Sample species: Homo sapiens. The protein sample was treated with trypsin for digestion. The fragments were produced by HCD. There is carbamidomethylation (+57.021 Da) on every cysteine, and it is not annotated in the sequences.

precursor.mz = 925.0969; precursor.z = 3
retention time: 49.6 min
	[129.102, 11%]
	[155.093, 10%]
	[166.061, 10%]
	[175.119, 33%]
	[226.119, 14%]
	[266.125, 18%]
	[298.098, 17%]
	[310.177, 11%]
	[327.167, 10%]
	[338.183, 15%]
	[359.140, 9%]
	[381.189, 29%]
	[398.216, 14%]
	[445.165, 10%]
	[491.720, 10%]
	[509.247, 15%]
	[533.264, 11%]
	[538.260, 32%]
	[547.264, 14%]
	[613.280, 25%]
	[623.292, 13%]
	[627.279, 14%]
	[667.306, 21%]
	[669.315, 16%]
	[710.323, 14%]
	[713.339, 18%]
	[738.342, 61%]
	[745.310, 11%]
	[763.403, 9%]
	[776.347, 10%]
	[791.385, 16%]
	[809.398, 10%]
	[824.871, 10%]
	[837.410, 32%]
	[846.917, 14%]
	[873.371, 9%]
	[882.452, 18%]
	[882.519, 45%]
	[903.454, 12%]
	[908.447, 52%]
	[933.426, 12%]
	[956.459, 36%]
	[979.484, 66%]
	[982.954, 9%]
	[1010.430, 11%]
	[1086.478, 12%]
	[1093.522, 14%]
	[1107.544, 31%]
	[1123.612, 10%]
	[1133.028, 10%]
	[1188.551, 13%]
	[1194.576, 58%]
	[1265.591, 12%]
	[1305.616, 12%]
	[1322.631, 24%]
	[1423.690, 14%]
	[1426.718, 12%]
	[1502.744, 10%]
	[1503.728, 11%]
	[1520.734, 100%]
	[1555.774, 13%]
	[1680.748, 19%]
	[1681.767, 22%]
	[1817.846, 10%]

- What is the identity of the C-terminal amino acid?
  Arginine (R)

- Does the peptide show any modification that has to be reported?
  Yes. Present: carbamylation on the N-terminus.

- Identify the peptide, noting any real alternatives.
  [Carbamyl]-TVHQNSVFHCPTQSQAAVAESFER [near certain]

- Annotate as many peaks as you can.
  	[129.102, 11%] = n/a
	[155.093, 10%] = n/a
	[166.061, 10%] = n/a
	[175.119, 33%] = y1
	[226.119, 14%] = y3^2+
	[266.125, 18%] = int HQ
	[298.098, 17%] = int HC
	[310.177, 11%] = n/a
	[327.167, 10%] = int PTQ
	[338.183, 15%] = n/a
	[359.140, 9%] = int CPT
	[381.189, 29%] = b3
	[398.216, 14%] = n/a
	[445.165, 10%] = int FHC
	[491.720, 10%] = n/a
	[509.247, 15%] = b4
	[533.264, 11%] = n/a
	[538.260, 32%] = y4
	[547.264, 14%] = b9^2+
	[613.280, 25%] = n/a
	[623.292, 13%] = b5
	[627.279, 14%] = b10^2+
	[667.306, 21%] = y5
	[669.315, 16%] = n/a
	[710.323, 14%] = b6
	[713.339, 18%] = n/a
	[738.342, 61%] = y6
	[745.310, 11%] = n/a
	[763.403, 9%] = n/a
	[776.347, 10%] = n/a
	[791.385, 16%] = b7-H2O
	[809.398, 10%] = b7
	[824.871, 10%] = b14-H2O^2+
	[837.410, 32%] = y7
	[846.917, 14%] = n/a
	[873.371, 9%] = n/a
	[882.452, 18%] = n/a
	[882.519, 45%] = n/a
	[903.454, 12%] = n/a
	[908.447, 52%] = y8
	[933.426, 12%] = b16^2+
	[956.459, 36%] = b8
	[979.484, 66%] = y9
	[982.954, 9%] = y17^2+
	[1010.430, 11%] = n/a
	[1086.478, 12%] = n/a
	[1093.522, 14%] = b9
	[1107.544, 31%] = y10
	[1123.612, 10%] = n/a
	[1133.028, 10%] = y20^2+
	[1188.551, 13%] = y21-NH3^2+
	[1194.576, 58%] = y11
	[1265.591, 12%] = y22^2+
	[1305.616, 12%] = y12-NH3
	[1322.631, 24%] = y12
	[1423.690, 14%] = y13
	[1426.718, 12%] = n/a
	[1502.744, 10%] = y14-H2O
	[1503.728, 11%] = y14-NH3
	[1520.734, 100%] = y14
	[1555.774, 13%] = n/a
	[1680.748, 19%] = y15
	[1681.767, 22%] = n/a
	[1817.846, 10%] = y16

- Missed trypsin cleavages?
  None were missed.

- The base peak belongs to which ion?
  The peak at m/z 1520.734 is y14: the last 14 residues (PTQSQAAVAESFER), charge 1+.

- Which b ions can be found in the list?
  b3, b4, b5, b6, b7, b8, b9, b10 and b16.

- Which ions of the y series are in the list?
  y1, y3, y4, y5, y6, y7, y8, y9, y10, y11, y12, y13, y14, y15, y16, y17, y20 and y22.